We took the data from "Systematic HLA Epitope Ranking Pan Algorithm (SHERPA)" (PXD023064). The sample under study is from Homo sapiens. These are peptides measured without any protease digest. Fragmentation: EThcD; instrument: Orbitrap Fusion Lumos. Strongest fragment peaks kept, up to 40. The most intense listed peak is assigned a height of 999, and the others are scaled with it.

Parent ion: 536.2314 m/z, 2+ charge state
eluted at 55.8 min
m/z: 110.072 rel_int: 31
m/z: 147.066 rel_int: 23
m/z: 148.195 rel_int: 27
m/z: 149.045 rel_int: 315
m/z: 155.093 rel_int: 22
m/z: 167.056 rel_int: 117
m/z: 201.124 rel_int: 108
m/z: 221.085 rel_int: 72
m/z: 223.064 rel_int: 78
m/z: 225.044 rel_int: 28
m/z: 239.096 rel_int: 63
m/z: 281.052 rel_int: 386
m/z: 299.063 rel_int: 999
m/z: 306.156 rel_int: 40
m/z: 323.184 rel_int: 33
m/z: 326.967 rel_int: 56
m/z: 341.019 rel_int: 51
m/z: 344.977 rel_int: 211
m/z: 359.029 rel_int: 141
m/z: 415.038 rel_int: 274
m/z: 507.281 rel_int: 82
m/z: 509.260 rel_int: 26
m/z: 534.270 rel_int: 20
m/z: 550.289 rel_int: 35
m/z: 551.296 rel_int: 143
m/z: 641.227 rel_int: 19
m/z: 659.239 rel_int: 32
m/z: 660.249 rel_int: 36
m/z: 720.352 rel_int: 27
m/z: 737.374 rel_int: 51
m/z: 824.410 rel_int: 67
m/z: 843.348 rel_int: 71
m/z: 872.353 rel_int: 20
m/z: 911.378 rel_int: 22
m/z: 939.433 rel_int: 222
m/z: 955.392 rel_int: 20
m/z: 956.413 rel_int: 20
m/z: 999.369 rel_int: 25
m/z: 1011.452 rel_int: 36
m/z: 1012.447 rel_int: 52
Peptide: DIPAHWSDM (99%)
Modified residues: none; Error: -0.8 ppm; Explained intensity: 21%; Bonds covered: 6 of 8; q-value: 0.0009; Organism: Homo sapiens; Measured neutral mass: 1070.448 Da
Ions assigned: [(110.072, "imm. H"), (201.124, "a2+"), (534.270, "b5+"), (550.289, "c5-H+"), (551.296, "c5+"), (659.239, "z5+"), (660.249, "z5+H+"), (720.352, "b6+"), (737.374, "c6+"), (824.410, "c7+"), (843.348, "y7+"), (939.433, "c8+")]